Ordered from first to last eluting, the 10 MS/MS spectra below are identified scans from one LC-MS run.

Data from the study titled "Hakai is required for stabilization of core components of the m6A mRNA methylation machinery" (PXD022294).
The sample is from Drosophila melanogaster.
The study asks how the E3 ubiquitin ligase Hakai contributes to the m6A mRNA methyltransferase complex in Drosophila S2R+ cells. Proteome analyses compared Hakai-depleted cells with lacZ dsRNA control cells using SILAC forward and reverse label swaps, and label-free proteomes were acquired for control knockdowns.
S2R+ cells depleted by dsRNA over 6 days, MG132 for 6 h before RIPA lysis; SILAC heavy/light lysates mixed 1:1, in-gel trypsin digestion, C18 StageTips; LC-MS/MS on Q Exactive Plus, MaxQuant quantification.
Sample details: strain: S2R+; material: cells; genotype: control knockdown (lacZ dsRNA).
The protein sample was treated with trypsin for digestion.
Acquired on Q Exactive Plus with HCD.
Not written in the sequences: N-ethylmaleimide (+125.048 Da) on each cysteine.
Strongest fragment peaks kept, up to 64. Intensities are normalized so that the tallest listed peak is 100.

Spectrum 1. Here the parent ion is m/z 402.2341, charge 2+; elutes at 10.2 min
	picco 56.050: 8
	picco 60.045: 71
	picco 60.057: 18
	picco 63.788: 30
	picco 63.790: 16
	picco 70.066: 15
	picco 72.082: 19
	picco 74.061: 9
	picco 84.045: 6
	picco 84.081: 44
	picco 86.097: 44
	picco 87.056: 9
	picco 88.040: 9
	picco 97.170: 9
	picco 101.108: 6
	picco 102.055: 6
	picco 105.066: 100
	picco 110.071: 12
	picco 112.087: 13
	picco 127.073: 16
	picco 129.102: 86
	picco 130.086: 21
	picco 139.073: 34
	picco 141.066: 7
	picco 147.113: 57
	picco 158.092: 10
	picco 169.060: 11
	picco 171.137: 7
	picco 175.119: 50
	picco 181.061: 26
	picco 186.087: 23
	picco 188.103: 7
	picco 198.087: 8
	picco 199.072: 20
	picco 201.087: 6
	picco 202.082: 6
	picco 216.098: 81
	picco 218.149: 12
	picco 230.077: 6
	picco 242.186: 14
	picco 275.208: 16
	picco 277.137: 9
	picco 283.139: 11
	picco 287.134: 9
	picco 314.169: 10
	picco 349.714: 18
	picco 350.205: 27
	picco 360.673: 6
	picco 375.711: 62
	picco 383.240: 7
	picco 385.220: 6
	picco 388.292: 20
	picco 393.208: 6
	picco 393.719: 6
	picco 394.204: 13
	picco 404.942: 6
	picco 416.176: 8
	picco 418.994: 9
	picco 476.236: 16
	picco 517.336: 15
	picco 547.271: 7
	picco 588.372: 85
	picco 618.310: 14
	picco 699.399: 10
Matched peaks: 60.045: a1, 84.045: imm(E-H2O), 84.081: imm(K-NH3), 86.097: imm(L/I), 101.108: imm(K), 102.055: imm(E), 129.102: y1-H2O, 130.086: y1-NH3, 147.113: y1, 188.103: a2, 198.087: b2-H2O, 199.072: b2-NH3, 216.098: b2, 275.208: y2, 287.134: b3, 314.169: int. AEI, 349.714: y6-H2O(2+), 350.205: y6-NH3(2+), 388.292: y3, 393.719: parent-NH3(2+), 416.176: b4, 517.336: y4, 588.372: y5, 699.399: y6-NH3
Best candidate: SQAEIKK [99%]
Monoisotopic mass: 802.4549 Da
Share of listed intensity explained: 50%

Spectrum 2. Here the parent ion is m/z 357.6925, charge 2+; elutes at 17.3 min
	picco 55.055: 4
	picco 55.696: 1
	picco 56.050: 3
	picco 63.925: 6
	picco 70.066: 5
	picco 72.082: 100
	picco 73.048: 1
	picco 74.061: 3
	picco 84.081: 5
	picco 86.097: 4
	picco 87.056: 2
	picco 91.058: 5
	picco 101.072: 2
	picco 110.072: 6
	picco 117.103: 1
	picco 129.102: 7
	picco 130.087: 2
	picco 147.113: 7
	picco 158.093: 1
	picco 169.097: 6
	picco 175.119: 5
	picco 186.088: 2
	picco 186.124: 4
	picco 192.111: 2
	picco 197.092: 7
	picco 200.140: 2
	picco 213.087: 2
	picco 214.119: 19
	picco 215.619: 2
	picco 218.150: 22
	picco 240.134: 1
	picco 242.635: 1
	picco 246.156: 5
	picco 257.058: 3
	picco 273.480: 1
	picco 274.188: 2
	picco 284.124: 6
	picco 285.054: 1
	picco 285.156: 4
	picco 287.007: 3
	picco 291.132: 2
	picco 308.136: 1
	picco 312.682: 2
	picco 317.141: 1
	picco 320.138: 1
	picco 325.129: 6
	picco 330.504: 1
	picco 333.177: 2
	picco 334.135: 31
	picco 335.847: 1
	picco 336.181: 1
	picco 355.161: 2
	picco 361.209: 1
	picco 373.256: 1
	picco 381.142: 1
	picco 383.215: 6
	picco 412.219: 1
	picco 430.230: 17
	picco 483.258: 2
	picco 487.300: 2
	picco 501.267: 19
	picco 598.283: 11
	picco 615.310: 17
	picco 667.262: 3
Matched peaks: 70.066: imm(P), 72.082: imm(V), 84.081: imm(K-NH3), 87.056: imm(N), 129.102: y1-H2O, 130.087: y1-NH3, 147.113: y1, 158.093: int. NA-CO, 169.097: int. AP, 186.088: int. NA, 186.124: a2, 197.092: b2-NH3, 200.140: y2-H2O, 213.087: int. PD, 214.119: b2, 215.619: y4(2+), 218.150: y2, 284.124: int. APD, 285.156: b3, 333.177: y3, 355.161: int. APDA, 412.219: y4-H2O, 430.230: y4, 483.258: y5-H2O, 501.267: y5, 598.283: y6-NH3, 615.310: y6
Best candidate: VNAPDAK [99%]
Monoisotopic mass: 713.3708 Da
Share of listed intensity explained: 69%
Source protein: Bifunctional glutamate/proline--tRNA ligase (GluProRS, P28668)
Residues: 724-730

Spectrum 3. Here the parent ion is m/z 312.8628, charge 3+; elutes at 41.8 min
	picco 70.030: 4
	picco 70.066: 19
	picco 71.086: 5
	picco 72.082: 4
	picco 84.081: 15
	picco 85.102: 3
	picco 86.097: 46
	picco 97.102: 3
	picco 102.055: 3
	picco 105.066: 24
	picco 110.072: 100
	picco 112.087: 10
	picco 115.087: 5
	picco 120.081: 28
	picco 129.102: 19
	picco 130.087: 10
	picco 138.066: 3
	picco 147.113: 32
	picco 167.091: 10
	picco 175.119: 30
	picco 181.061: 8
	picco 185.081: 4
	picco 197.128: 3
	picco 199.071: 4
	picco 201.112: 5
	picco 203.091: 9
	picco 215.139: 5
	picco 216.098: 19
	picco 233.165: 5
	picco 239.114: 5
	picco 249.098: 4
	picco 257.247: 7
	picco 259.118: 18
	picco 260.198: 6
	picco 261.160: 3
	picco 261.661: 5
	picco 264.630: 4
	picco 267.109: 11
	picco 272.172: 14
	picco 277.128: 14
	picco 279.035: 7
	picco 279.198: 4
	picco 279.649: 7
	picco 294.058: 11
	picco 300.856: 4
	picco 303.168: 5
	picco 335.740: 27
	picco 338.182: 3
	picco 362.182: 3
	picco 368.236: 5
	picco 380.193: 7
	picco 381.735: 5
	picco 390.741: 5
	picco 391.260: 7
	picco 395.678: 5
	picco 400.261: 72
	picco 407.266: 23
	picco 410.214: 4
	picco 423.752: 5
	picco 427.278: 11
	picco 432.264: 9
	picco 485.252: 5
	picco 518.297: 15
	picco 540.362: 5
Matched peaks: 86.097: imm(L/I), 102.055: imm(E), 110.072: imm(H), 112.087: imm(R-NH3), 175.119: y1, 239.114: a2, 249.098: b2-H2O, 267.109: b2, 279.198: y4(2+), 335.740: y5(2+), 362.182: b3-H2O, 380.193: b3, 381.735: b6(2+), 391.260: y6-H2O(2+), 400.261: y6(2+), 427.278: y3-NH3, 540.362: y4-NH3
Best candidate: HELLLRR [95%]
Monoisotopic mass: 935.5665 Da
Share of listed intensity explained: 45%

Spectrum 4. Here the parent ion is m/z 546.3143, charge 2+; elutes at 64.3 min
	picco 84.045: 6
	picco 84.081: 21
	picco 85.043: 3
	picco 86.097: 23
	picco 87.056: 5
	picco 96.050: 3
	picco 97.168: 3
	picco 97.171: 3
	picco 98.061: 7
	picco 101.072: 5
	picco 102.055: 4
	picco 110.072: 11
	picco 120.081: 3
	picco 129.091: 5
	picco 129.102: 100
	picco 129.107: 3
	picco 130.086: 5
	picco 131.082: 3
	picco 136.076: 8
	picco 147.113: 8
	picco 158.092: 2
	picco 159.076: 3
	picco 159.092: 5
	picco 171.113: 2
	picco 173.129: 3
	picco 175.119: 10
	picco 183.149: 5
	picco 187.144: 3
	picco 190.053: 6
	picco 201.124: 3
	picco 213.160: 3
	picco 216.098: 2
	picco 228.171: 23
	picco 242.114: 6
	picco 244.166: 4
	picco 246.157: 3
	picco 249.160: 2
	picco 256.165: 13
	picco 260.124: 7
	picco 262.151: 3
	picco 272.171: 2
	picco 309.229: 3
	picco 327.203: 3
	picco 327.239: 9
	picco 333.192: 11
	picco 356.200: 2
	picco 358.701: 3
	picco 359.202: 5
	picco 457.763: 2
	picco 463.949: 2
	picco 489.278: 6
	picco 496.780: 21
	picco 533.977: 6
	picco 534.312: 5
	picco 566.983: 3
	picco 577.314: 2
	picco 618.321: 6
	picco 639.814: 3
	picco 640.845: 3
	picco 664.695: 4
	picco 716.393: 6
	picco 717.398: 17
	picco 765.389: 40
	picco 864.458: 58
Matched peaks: 84.045: imm(E-H2O), 84.081: imm(K-NH3), 101.072: imm(Q), 102.055: imm(E), 120.081: imm(F), 158.092: y1-NH3, 175.119: y1, 228.171: b2, 262.151: y2, 309.229: b3-H2O, 327.239: b3, 489.278: y4, 496.780: y8(2+), 618.321: y5, 765.389: y6, 864.458: y7
Best candidate: VKVFEQVSR [99%]
Monoisotopic mass: 1090.6135 Da
Share of listed intensity explained: 39%
Source protein: 5'-3' exoribonuclease 1 (pcm, Q9XZU2)
Residues: 656-664

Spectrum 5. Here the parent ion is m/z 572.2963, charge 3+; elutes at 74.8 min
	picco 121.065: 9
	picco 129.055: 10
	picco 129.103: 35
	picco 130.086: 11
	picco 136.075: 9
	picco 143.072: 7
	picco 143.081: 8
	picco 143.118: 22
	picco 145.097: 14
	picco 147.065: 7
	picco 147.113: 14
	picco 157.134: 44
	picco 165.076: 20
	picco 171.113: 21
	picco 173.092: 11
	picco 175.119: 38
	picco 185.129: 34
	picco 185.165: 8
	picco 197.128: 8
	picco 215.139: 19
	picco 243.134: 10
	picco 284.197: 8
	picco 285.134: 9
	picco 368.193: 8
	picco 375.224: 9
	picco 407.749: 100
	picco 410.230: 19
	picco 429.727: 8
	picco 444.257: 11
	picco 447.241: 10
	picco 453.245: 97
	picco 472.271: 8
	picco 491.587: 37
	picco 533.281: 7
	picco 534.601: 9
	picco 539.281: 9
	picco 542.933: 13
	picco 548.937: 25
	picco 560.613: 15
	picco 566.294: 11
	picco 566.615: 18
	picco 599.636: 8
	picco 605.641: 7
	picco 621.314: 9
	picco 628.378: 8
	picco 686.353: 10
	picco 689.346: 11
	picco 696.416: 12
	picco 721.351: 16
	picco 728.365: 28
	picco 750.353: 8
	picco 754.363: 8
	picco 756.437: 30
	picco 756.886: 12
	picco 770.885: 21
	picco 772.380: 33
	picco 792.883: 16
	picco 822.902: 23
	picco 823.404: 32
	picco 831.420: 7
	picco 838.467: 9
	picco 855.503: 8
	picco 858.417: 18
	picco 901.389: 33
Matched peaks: 175.119: y1, 215.139: a2, 243.134: b2, 407.749: y7(2+), 453.245: y11(3+), 472.271: y8(2+), 491.587: y12(3+), 534.601: y13(3+), 566.294: parent-H2O(3+), 566.615: parent-NH3(3+), 621.314: b10(2+), 721.351: b12(2+), 728.365: y12-NH3(2+), 770.885: b13(2+), 792.883: y13-NH3(2+), 901.389: b7
Best candidate: LEDEREEARLEAVR [90%]
Monoisotopic mass: 1713.8646 Da
Share of listed intensity explained: 41%

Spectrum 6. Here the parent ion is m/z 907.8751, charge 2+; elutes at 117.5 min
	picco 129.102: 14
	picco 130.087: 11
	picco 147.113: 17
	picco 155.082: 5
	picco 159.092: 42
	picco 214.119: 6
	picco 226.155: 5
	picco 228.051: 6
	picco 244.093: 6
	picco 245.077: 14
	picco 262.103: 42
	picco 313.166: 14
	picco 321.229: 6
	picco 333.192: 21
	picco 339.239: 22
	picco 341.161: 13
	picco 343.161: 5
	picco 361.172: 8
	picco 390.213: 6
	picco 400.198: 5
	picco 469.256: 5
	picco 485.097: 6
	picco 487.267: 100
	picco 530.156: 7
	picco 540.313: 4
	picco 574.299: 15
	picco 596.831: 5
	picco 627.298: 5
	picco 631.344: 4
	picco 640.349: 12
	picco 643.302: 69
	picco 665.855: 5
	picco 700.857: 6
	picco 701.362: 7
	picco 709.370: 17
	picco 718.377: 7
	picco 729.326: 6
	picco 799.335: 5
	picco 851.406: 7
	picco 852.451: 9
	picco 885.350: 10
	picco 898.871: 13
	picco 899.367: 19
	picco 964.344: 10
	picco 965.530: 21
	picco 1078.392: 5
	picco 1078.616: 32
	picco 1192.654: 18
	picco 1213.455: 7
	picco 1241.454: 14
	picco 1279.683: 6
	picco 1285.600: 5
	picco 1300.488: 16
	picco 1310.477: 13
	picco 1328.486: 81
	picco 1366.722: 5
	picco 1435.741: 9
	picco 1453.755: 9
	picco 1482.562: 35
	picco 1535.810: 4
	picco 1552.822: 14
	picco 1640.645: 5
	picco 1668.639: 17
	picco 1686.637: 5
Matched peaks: 129.102: y1-H2O, 130.087: y1-NH3, 147.113: y1, 155.082: int. PG, 159.092: imm(W), 333.192: y2, 341.161: int. PGW, 390.213: y3, 469.256: y4-H2O, 487.267: y4, 530.156: b4, 574.299: y5, 643.302: y10(2+), 729.326: y12(2+), 851.406: y7, 898.871: parent-H2O(2+), 899.367: parent-NH3(2+), 964.344: b7, 1078.392: b8, 1213.455: a9, 1241.454: b9, 1285.600: y10, 1300.488: a10, 1310.477: b10-H2O, 1328.486: b10, 1482.562: b12, 1640.645: a13, 1668.639: b13
Best candidate: CEGDYRDNYSPGWK [99%]
Monoisotopic mass: 1813.7366 Da
Share of listed intensity explained: 62%
Probable second peptide in the scan: KPIPEDTALLNSSSVNE [z=2] - 226.155: b2, 262.103: y2, 339.239: b3, 361.172: y3, 852.451: b8, 965.530: b9, 1078.616: b10, 1192.654: b11, 1279.683: b12, 1366.722: b13, 1453.755: b14, 1552.822: b15

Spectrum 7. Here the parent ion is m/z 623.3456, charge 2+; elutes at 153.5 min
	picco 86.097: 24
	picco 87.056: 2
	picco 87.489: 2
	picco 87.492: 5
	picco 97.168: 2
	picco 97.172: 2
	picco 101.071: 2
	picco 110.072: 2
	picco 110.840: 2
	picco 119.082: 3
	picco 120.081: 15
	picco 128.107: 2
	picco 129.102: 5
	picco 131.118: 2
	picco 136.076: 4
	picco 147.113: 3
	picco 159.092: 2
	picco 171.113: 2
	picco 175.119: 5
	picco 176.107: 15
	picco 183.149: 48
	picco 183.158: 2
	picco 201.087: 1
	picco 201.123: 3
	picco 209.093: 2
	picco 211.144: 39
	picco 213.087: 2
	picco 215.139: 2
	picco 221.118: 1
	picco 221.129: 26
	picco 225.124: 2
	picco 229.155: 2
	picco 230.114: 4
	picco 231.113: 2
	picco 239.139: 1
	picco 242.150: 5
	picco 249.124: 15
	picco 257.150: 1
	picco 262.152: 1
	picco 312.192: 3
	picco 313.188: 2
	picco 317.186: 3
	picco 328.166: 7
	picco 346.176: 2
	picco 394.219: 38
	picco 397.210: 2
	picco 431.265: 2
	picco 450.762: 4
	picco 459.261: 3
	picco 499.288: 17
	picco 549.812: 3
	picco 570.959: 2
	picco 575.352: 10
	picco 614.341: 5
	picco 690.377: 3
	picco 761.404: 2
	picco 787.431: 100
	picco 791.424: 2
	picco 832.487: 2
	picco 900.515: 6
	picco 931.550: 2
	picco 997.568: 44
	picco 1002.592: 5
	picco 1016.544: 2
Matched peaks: 86.097: imm(L/I), 120.081: imm(F), 175.119: y1, 183.149: int. PL-CO, 201.123: int. SL, 211.144: int. PL, 213.087: int. PD, 221.129: a2, 231.113: b2-H2O, 249.124: b2, 262.152: y2, 312.192: int. TPL, 328.166: b3-H2O, 346.176: b3, 394.219: y7(2+), 431.265: a4, 450.762: y8(2+), 459.261: b4, 499.288: y9(2+), 549.812: y10(2+), 575.352: y5, 614.341: parent-H2O(2+), 690.377: y6, 787.431: y7, 900.515: y8, 997.568: y9
Best candidate: FTPLPDSLISR [99%]
Monoisotopic mass: 1244.6765 Da
Share of listed intensity explained: 80%
Source protein: Pre-mRNA-processing factor 6 (Prp6, Q9VVU6)
Residues: 183-193

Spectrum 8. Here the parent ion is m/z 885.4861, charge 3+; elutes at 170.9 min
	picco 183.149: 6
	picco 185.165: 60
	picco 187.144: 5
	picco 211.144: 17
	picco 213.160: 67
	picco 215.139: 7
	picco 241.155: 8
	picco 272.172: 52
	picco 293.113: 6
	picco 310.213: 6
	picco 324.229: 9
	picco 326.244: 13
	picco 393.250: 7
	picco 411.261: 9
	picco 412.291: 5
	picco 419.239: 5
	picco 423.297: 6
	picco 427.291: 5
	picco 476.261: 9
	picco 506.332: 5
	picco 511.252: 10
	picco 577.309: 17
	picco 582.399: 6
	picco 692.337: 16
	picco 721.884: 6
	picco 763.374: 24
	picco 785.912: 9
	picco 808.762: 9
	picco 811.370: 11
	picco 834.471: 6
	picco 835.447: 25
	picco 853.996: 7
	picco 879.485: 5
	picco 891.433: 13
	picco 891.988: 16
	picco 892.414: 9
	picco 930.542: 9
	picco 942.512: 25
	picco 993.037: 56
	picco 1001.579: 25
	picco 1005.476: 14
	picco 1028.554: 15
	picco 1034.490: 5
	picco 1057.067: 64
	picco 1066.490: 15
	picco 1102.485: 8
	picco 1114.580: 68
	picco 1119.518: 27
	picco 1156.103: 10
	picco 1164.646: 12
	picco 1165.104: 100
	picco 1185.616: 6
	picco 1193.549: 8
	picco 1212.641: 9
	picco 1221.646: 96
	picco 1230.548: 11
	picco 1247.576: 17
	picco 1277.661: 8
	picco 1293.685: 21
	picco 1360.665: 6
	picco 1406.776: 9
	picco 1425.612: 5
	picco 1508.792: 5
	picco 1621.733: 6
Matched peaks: 185.165: a2, 187.144: int. LT-CO, 213.160: b2, 215.139: int. LT, 326.244: b3, 427.291: b4, 721.884: y13(2+), 785.912: y14(2+), 835.447: y15(2+), 879.485: parent-H2O(3+), 891.988: y16(2+), 942.512: y17(2+), 993.037: y18(2+), 1028.554: y19(2+), 1057.067: y20(2+), 1114.580: y21(2+), 1156.103: y22-H2O(2+), 1165.104: y22(2+), 1185.616: y11, 1212.641: y23-H2O(2+), 1221.646: y23(2+)
Best candidate: VILTDGATTIVQTRPGETVGELVER [99%]
Monoisotopic mass: 2653.4287 Da
Share of listed intensity explained: 58%
Source protein: Regulator of G-protein signaling loco (loco, Q9VCX1)
Residues: 1076-1100

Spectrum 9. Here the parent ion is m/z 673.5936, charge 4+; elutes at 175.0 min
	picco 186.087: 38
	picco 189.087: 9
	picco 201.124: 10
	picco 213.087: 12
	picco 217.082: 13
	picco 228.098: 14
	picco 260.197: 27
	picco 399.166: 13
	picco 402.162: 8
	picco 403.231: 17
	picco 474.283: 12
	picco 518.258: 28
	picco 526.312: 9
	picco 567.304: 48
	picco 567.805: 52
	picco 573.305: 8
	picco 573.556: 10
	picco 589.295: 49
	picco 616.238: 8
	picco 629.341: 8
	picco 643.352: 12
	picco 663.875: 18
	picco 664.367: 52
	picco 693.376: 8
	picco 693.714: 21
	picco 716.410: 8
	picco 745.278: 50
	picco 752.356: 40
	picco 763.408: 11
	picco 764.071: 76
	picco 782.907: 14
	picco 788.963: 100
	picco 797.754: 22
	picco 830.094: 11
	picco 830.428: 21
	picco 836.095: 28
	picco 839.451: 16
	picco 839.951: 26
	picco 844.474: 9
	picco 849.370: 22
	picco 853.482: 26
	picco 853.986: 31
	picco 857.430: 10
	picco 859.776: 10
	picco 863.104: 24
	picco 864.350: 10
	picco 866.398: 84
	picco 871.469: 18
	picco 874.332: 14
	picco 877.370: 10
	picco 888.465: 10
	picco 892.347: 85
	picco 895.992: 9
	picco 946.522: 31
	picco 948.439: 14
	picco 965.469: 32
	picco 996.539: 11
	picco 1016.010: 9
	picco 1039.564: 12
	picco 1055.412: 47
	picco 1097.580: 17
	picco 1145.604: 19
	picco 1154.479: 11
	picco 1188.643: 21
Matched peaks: 186.087: b2, 260.197: y2, 399.166: int. PDW, 402.162: b4, 526.312: y14(3+), 693.376: y17(3+), 764.071: y19(3+), 788.963: y14(2+), 797.754: y20(3+), 836.095: y21(3+), 844.474: y15-H2O(2+), 853.482: y15(2+), 853.986: y15(2+)+i, 859.776: y22(3+), 946.522: y16(2+), 1039.564: y17(2+), 1145.604: y19(2+)
Best candidate: NADTPDWWEPGRHDKELITAVLK [90%]
Monoisotopic mass: 2690.3453 Da
Share of listed intensity explained: 31%
Probable second peptide in the scan: HTDDFEFYVNYADLDR [z=3] - 403.231: y3, 518.258: y4, 589.295: y5, 616.238: b5, 745.278: b6, 752.356: y6, 866.398: y7, 892.347: b7, 965.469: y8, 1055.412: b8, 1154.479: b9

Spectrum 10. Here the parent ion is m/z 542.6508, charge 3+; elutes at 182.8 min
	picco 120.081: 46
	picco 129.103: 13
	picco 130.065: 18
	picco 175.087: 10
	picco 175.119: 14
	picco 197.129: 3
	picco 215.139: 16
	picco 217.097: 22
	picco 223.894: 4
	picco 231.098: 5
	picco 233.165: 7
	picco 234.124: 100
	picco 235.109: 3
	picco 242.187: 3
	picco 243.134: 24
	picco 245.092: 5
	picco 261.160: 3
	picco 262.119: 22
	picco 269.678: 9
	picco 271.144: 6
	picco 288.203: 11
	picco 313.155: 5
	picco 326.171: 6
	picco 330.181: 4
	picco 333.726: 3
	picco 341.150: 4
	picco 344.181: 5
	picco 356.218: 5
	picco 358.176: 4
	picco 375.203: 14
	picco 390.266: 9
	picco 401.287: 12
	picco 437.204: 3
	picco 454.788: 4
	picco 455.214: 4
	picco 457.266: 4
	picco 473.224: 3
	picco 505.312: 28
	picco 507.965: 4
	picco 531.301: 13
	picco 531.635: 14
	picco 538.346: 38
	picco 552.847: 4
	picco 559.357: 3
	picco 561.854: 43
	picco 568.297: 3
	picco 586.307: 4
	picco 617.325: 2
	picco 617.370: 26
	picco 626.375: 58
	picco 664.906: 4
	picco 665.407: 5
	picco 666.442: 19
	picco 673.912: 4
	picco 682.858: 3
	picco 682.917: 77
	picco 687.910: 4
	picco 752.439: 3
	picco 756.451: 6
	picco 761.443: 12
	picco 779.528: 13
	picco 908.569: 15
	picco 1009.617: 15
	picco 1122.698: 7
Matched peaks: 120.081: imm(F), 175.119: y1, 197.129: int. LT-H2O, 215.139: int. LT, 231.098: int. TE, 234.124: a2, 242.187: int. LK, 243.134: int. LE, 245.092: b2-NH3, 261.160: y4-NH3(2+), 262.119: b2, 269.678: y4(2+), 288.203: y2, 326.171: int. ELT-H2O, 333.726: y5(2+), 344.181: int. ELT, 356.218: int. LEL, 358.176: b3-NH3, 375.203: b3, 390.266: y6(2+), 401.287: y3, 454.788: y7(2+), 457.266: int. LELT, 473.224: int. ELTE, 505.312: y8(2+), 538.346: y4, 552.847: y9-H2O(2+), 561.854: y9(2+), 617.325: b5, 617.370: y10-H2O(2+), 626.375: y10(2+), 666.442: y5, 673.912: y11-H2O(2+), 682.917: y11(2+), 756.451: y12(2+), 779.528: y6, 908.569: y7, 1009.617: y8, 1122.698: y9
Best candidate: NFLELTELKHILR [99%]
Monoisotopic mass: 1624.9301 Da
Share of listed intensity explained: 80%